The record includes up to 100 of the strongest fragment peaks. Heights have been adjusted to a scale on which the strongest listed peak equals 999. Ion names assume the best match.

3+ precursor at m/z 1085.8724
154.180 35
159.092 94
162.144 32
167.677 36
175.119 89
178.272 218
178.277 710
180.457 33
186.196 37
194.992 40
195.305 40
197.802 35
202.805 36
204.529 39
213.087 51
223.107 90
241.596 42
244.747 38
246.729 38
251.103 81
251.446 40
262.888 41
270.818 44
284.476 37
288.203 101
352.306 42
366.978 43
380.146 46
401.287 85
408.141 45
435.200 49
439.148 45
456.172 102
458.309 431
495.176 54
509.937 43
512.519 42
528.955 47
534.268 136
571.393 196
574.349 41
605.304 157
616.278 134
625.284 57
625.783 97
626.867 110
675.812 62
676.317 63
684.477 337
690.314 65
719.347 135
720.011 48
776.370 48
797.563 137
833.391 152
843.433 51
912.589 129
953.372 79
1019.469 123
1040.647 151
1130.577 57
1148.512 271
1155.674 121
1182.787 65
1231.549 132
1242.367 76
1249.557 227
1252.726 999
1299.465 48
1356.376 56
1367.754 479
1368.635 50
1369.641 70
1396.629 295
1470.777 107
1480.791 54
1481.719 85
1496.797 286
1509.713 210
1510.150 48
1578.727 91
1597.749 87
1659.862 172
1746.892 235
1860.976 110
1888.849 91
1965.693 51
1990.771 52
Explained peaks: y1 at 175.119; y2 at 288.203; y3 at 401.287; y4 at 458.309; y5 at 571.393; y6 at 684.477; y7 at 797.563; y8 at 912.589; y9 at 1040.647; y10 at 1155.674; y11 at 1252.726; y11²⁺ at 626.867; y12 at 1367.754; y13 at 1496.797; y14 at 1659.862; y15 at 1746.892; b3 at 435.200; b4 at 534.268; b5 at 605.304; b6 at 719.347; b7 at 776.370; b8 at 833.391; b9 at 1019.469; b10 at 1148.512; b11 at 1249.557; b11²⁺ at 625.284; b12 at 1396.629; b13 at 1509.713; b16 at 1888.849; b11-H2O at 1231.549; b11-H2O²⁺ at 616.278; b14-H2O at 1578.727; a12 at 1368.635; a13 at 1481.719; internal-DP at 213.087; internal-SY-CO at 223.107; internal-SY at 251.103; internal-SYE at 380.146; internal-YED at 408.141; internal-DPDQ at 456.172; internal-SYED at 495.176; immonium W at 159.092; a12 iso1 at 1369.641
Sequence: RDYVANGGWETFLSYEDPDQDILIGLLR (99%)
Mods: none
Molecular formula: C147H219N37O47
Calculated mass: 3254.5884 Da
Precursor mass error: +2.1 ppm
Bond coverage: 25 of 27

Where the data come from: The proteins underwent trypsin digestion. Measured on Orbitrap Fusion Lumos.